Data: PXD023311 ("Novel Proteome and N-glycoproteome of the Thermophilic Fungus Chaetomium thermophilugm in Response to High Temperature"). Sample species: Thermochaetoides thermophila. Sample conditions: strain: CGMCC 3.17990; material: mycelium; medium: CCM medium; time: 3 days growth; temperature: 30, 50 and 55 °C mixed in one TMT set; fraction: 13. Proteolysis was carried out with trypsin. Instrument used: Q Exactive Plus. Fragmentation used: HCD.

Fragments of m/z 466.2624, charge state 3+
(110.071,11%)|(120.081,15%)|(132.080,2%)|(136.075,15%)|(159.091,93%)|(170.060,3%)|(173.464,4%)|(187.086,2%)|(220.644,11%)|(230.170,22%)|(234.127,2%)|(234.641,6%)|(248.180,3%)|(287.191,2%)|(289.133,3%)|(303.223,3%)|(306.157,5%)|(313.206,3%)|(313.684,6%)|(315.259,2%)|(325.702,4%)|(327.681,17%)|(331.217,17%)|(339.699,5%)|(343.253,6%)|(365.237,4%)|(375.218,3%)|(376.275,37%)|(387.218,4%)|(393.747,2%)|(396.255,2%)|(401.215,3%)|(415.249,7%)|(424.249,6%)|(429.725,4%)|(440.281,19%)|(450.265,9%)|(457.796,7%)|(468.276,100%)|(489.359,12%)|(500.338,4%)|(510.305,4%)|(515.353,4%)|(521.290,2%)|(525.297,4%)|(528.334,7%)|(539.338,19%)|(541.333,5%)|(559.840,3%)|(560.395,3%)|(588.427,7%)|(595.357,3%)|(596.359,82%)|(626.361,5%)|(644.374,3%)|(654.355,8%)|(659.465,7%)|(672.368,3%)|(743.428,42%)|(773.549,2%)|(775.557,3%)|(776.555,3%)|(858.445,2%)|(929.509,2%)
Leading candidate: (tmt)-THWFGYK(tmt)
Estimated confidence: 99%
Close rivals: none
Mods: a TMT 6/10/11-plex tag on the N-terminus and a TMT 6/10/11-plex tag on K7
Formula: C63[13C]8H99N13[15N]2O14
Monoisotopic mass: 1395.7705 Da
Error: -3.7 ppm
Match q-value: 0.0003
From protein: Alpha/beta hydrolase fold-3 domain-containing protein (CTHT_0018570, G0S2V0)
Protein positions: 276-282
Order not shown by the fragments: none
Peak labels: 376.275 [y1], 539.338 [y2], 596.359 [y3], 743.428 [y4], 929.509 [y5], 331.217 [b1], 468.276 [b2], 234.641 [b2(2+)], 654.355 [b3], 327.681 [b3(2+)], 401.215 [b4(2+)], 858.445 [b5], 429.725 [b5(2+)], 450.265 [b2-H2O], 303.223 [a1], 440.281 [a2], 626.361 [a3], 110.071 [imm H], 120.081 [imm F], 136.075 [imm Y], 159.091 [imm W], 230.170 [intact tag]